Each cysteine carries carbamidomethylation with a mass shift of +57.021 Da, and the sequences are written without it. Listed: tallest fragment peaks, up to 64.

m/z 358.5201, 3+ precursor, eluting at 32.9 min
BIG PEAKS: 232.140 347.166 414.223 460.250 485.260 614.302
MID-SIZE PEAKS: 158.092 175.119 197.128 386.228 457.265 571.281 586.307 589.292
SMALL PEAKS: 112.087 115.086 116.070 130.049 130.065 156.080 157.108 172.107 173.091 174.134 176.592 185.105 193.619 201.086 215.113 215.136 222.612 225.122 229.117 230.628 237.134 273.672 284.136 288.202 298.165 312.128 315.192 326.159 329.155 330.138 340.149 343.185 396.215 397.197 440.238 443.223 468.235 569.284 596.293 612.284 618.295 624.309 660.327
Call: RWAAELDGR
Probability: 0.99
Modified residues: none
Elemental formula: C46H72N16O14
Error: -2.7 ppm
Matched intensity: 90%
From protein: PHD finger protein 19 (PHF19, Q5T6S3)
Residues: 489-497
Taxon: Homo sapiens
Ions assigned: 112.087 immonium R-NH3, 157.108 y1-H2O, 158.092 y1-NH3, 173.091 internal AE-CO, 175.119 y1, 201.086 internal AE, 215.113 y2-NH3, 229.117 internal LD, 230.628 y4++, 232.140 y2, 315.192 a2, 326.159 b2-NH3, 329.155 y3-H2O, 330.138 y3-NH3, 343.185 b2, 347.166 y3, 386.228 a3, 396.215 b3-H2O, 397.197 b3-NH3, 414.223 b3, 443.223 y4-NH3, 457.265 a4, 460.250 y4, 468.235 b4-NH3, 485.260 b4, 571.281 y5-H2O, 586.307 a5, 589.292 y5, 596.293 b5-H2O, 614.302 b5, 660.327 y6

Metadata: This sample is of Homo sapiens origin. Proteolysis was carried out with trypsin. Fragmented using HCD.